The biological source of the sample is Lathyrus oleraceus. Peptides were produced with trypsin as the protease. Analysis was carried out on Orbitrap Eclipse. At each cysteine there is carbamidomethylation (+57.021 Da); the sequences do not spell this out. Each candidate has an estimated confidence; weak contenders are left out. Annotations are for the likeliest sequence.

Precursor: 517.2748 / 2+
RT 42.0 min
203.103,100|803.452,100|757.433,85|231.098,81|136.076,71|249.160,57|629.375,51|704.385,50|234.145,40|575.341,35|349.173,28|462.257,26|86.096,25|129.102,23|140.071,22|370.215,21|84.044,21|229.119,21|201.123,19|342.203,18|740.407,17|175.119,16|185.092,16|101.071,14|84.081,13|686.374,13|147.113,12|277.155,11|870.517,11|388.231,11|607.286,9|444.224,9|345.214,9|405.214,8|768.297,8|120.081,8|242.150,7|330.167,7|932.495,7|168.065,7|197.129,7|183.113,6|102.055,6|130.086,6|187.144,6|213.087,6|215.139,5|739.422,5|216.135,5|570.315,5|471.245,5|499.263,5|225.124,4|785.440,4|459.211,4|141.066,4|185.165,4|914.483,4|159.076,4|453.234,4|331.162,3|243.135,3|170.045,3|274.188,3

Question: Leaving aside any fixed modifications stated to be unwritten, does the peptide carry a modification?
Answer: No modifications to list.

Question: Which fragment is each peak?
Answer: 147.113 is y1 +K | 234.145 is y2 +S | 349.173 is y3 +D | 462.257 is y4 +L | 575.341 is y5 +L | 704.385 is y6 +E | 803.452 is y7 +V | 932.495 is y8 +E | 231.098 is b2 +TE | 330.167 is b3 +V | 459.211 is b4 +E | 129.102 is y1-H2O | 130.086 is y1-NH3 | 216.135 is y2-H2O | 331.162 is y3-H2O | 686.374 is y6-H2O | 785.440 is y7-H2O | 914.483 is y8-H2O | 213.087 is b2-H2O | 203.103 is a2 | 201.123 is internal EV-CO | 215.139 is internal EL-CO | 225.124 is internal EL-H2O | 229.119 is internal EV | 243.135 is internal EL | 342.203 is internal VEL | 471.245 is internal EVEL | 84.044 is imm. E-H2O | 84.081 is imm. K-NH3 | 86.096 is imm. L/I | 102.055 is imm. E

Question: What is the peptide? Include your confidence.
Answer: {"TEVELLDSK": "confident, 99%"}
Another precursor seems to contribute: YLQLQNVR (2+, m/z 517.29): 175.119 is y1 | 274.188 is y2 | 277.155 is b2 | 388.231 is y3 | 405.214 is b3 | 629.375 is y5 | 757.433 is y6 | 870.517 is y7